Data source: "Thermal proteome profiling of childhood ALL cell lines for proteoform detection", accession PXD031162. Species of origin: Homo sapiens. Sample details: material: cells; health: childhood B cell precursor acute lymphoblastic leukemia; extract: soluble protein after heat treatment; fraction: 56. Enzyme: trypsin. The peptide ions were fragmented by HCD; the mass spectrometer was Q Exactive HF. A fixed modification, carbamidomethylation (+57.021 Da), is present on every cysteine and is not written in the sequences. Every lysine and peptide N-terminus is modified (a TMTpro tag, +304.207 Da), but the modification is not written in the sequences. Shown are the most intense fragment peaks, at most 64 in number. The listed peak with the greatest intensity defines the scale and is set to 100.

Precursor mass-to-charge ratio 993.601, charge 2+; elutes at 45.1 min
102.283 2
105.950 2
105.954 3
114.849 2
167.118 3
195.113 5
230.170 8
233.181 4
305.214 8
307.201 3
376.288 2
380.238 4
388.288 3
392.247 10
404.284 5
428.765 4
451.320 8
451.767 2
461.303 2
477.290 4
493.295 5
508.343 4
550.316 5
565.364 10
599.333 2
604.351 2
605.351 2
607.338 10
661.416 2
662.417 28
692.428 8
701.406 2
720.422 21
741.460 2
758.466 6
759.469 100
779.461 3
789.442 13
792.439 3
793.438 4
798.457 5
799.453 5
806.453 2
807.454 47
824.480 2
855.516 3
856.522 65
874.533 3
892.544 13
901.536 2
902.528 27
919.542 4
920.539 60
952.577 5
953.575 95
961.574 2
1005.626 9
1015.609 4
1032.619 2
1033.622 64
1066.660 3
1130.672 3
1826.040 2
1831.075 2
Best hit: STGGLSLLPPPPGGK
Est. probability: 99%
PTMs: only the fixed ones; Molecular formula: C78[13C]14H154N18[15N]4O25; Calculated mass: 1985.1807 Da; Intensity explained: 85%; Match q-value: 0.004; Source protein: Adaptin ear-binding coat-associated protein 2 (NECAP2, Q9NVZ3); Residues: 181-195; Taxon: Homo sapiens; Precursor neutral mass: 1985.187 Da; Specificity: one end was not made by the enzyme; Order taken from the database: none
Interpreted peaks:
167.118: internal-PP-CO
195.113: internal-PP
305.214: whole tag
392.247: b1
451.320: y1
477.290: y7++
493.295: b2
508.343: y2
550.316: b3
565.364: y3
607.338: b4
662.417: y4
692.428: a5
720.422: b5
759.469: y5
779.461: a6
789.442: b6-H2O
807.454: b6
856.522: y6
892.544: a7
902.528: b7-H2O
920.539: b7
953.575: y7
1005.626: a8
1015.609: b8-H2O
1033.622: b8
1066.660: y8
1130.672: b9